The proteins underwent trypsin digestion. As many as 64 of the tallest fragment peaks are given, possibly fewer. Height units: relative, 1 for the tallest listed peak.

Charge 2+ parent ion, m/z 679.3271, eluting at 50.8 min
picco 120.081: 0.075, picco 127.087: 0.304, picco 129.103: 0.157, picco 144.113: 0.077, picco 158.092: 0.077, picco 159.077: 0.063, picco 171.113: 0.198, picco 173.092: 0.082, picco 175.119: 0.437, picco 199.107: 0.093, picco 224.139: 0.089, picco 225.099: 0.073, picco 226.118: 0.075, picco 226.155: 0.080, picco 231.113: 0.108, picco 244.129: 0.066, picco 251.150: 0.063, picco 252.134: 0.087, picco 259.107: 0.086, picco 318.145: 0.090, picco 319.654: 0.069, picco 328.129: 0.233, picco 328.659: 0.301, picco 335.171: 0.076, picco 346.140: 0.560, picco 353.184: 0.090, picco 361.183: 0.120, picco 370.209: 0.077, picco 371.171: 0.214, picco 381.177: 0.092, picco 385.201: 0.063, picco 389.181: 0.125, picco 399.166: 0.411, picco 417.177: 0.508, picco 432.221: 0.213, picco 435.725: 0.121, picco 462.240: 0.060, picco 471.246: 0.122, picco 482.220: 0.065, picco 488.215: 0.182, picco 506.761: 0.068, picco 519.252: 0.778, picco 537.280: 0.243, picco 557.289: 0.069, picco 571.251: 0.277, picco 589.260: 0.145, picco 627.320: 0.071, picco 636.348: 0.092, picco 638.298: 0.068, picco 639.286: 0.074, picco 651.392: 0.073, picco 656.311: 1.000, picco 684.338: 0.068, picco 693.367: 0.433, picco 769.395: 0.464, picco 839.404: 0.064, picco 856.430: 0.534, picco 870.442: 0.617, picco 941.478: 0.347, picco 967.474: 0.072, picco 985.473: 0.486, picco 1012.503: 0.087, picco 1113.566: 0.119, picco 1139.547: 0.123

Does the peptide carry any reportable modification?
Yes, report cyclisation to pyroglutamate on the N-terminus.

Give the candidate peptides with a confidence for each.
[-17.0265]-QFSAATLHSAGER (99%)

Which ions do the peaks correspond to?
120.08 is immonium F | 158.09 is y1-17 | 159.08 is int. SA | 173.09 is int. AT | 175.12 is y1 | 225.10 is int. HS | 226.12 is int. AAT-18 | 231.11 is a2 | 244.13 is int. AAT | 251.15 is int. LH | 259.11 is b2 | 318.15 is a3 | 319.65 is y6-18^2+ | 328.13 is b3-18 | 328.66 is y6^2+ | 346.14 is b3 | 361.18 is y3 | 385.20 is y7^2+ | 389.18 is a4 | 399.17 is b4-18 | 417.18 is b4 | 432.22 is y4 | 435.73 is y8^2+ | 462.24 is y9-18^2+ | 471.25 is y9^2+ | 488.22 is b5 | 506.76 is y10^2+ | 519.25 is y5 | 571.25 is b6-18 | 589.26 is b6 | 638.30 is y6-18 | 639.29 is y6-17 | 656.31 is y6 | 684.34 is b7-18 | 769.40 is y7 | 839.40 is b8 | 870.44 is y8 | 941.48 is y9

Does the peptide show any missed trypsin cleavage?
No.

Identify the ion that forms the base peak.
m/z 656.311 is labelled y6, which refers to the last 6 residues (HSAGER), charge 1+.

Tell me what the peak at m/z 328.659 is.
The ion at m/z 328.659 is y6^2+, corresponding to the last 6 residues (HSAGER), charge 2+.